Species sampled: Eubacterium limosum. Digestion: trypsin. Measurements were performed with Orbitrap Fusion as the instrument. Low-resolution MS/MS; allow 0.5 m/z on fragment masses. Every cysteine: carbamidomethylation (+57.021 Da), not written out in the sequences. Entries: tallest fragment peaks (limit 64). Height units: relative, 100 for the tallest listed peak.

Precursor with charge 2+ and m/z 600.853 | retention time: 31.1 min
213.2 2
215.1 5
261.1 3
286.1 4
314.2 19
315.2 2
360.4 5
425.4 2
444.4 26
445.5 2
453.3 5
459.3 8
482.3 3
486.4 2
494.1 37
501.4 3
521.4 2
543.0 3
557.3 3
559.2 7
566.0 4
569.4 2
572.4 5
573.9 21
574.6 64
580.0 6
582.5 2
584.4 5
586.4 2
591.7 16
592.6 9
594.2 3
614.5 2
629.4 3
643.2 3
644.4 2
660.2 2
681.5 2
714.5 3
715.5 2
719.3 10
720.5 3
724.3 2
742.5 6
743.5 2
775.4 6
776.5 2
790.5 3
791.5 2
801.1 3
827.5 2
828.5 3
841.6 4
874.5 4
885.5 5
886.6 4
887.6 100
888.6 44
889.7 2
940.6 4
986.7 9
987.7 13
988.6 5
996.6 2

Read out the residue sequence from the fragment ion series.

The precursor ion (m/z 600.853, charge 2+) has a neutral mass of 1199.691 Da.

Take water plus a proton (19.018) as the start and read the y series from the C-terminus:
y2 261.1: +242.1 = perhaps E + L/I, or K/Q + N (order unknown)
y4 459.3: +198.2 = perhaps P + T, or V + V (order unknown)
y5 572.4: +113.1 = L/I
y6 719.3: +146.9 = F
y7 790.5: +71.2 = A
y8 887.6: +97.1 = P
y9 986.7: +99.1 = V
Last y -> MH+ (whole peptide): 214.0 = perhaps D + V, or L/I + T (order unknown)

b series read N-terminus first; origin at a proton (1.007):
b2 215.1: +214.1 = perhaps D + V, or L/I + T (order unknown)
b3 314.2: +99.1 = V
b5 482.3: +168.1 = perhaps A + P (order unknown)
b6 629.4: +147.1 = F
b7 742.5: +113.1 = L/I
b8 841.6: +99.1 = V
b9 940.6: +99.0 = V
Subtract the last b ion from the whole peptide (MH+, less water): 242.1 = perhaps E + L/I, or K/Q + N (order unknown)

These singly charged ions give only part of the sequence: [214.1]VPAFLVV[242.1]. Read L as L or I.

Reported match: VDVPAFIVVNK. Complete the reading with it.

- VD: calculated 214.095, observed 214.1
- NK: calculated 242.138, observed 242.1
Calculated mass 1199.691 Da; observed 1199.691 Da.

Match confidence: near certain, 99%
Explained peaks:
261.1 y2
459.3 y4
572.4 y5
719.3 y6
790.5 y7
887.6 y8
444.4 y8++
986.7 y9
494.1 y9++
215.1 b2
314.2 b3
482.3 b5
629.4 b6
742.5 b7
841.6 b8
940.6 b9
286.1 a3
714.5 a7
591.7 p-H2O++
720.5 y6 iso1
743.5 b7 iso1
791.5 y7 iso1
888.6 y8 iso1